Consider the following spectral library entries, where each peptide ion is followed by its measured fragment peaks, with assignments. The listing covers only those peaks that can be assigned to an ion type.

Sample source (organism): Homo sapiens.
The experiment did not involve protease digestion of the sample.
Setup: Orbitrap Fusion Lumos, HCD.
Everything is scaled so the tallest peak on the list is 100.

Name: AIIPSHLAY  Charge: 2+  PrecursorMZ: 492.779
110.071 9 imm H
136.076 5 imm Y
157.134 100 a2
182.081 12 y1
183.149 2 int(IP-28)
185.129 79 b2
199.180 4 int(II-28)
211.144 2 int(IP)
223.155 2 int(HL-28)
225.098 3 int(SH)
227.175 1 int(II)
251.150 11 int(HL)
253.118 3 y2
298.212 7 b3
304.140 11 int(PSH-18)
310.181 1 b6^2
322.151 28 int(PSH)
322.187 3 int(HLA)
338.182 5 int(SHL)
344.177 15 y6^2
366.201 1 y3
400.719 5 y7^2
409.219 3 int(SHLA)
435.235 55 int(IPSH)
485.251 1 y4-18
503.261 15 y4
506.272 54 int(PSHLA)
572.282 1 y5-18
590.293 8 y5
591.363 3 a6
619.356 15 b6
669.336 9 y6-18
687.346 93 y6
732.440 1 b7
782.421 3 y7-18
800.430 38 y7
803.479 2 b8
Conf.: 99%

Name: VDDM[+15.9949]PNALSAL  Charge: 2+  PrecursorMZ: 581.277
132.102 100 y1
185.128 9 y2-18
187.108 10 a2
203.139 52 y2
215.103 8 b2
272.160 9 y3-18
283.140 25 int(PNA)
290.171 18 y3
330.129 25 b3
378.097 15 int(DDM[+15.9949])
396.224 20 int(PNAL)
459.153 8 b4-18
477.165 35 b4
667.375 7 y7-18
685.389 15 y7
688.260 18 b6
741.288 10 b7-18
742.276 17 b7-17
759.298 82 b7
808.386 11 b8-64
855.360 8 b8-17
872.382 11 b8
941.403 33 b9-18
959.408 8 b9
966.448 10 b10-64
1012.442 9 b10-18
Conf.: 99%

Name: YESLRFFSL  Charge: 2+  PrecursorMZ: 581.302
120.081 9 imm F
132.102 9 y1
136.076 54 imm Y
201.123 3 y2-18
219.134 15 y2
235.108 2 int(FS)
265.118 44 a2
293.113 17 b2
357.225 2 int(SLR)
362.134 1 b3-18
380.145 3 b3
649.332 7 b5
651.363 3 y5-18
669.372 7 y5
768.403 3 a6
782.458 8 y6
796.400 7 b6
851.479 4 y7-18
869.488 100 y7
915.472 13 a7
926.435 2 b7-17
943.468 14 b7
980.520 9 y8-18
998.530 27 y8
1002.506 3 a8
1012.487 3 b8-18
1030.499 9 b8
Conf.: 99%